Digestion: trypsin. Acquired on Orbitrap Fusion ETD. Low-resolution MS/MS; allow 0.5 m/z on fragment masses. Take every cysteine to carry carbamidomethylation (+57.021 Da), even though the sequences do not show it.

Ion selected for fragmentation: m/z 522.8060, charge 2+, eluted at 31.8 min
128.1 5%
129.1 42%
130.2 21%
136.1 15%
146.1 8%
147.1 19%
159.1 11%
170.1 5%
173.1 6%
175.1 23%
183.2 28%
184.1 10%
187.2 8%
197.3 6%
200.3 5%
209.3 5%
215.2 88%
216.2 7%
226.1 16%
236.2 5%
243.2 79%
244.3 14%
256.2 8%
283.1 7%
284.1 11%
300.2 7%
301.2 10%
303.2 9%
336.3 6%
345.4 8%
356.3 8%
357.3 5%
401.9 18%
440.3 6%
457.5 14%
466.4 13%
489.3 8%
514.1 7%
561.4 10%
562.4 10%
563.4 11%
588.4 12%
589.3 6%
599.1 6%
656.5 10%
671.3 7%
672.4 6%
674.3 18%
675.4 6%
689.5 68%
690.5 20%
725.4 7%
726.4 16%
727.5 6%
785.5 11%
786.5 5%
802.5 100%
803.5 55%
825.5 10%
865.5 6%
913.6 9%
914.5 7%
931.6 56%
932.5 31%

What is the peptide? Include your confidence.
IEITVRGEK
Conf.: almost certain, 99%

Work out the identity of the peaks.
802.5 → y7+
215.2 → a2+
243.2 → b2+
689.5 → y6+
931.6 → y8+
803.5 → y7+ isotope
129.1 → y1-H2O+
932.5 → y8+ isotope
690.5 → y6+ isotope
147.1 → y1+
401.9 → y7++
457.5 → y8-H2O++ or b4+
466.4 → y8++
588.4 → y5+
785.5 → y7-NH3+
913.6 → y8-H2O+
345.4 → y6++
489.3 → y4+
356.3 → b3+
671.3 → y6-H2O+
589.3 → y5+ isotope
786.5 → y7-NH3+ isotope

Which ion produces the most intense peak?
m/z 802.5 corresponds to y7+, i.e. the last 7 residues (ITVRGEK), charge 1+.

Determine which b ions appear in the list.
b2 and b3.

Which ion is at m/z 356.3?
That peak, m/z 356.3, is b3+: the first 3 residues (IEI), charge 1+.

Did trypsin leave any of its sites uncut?
missed=1; after R6.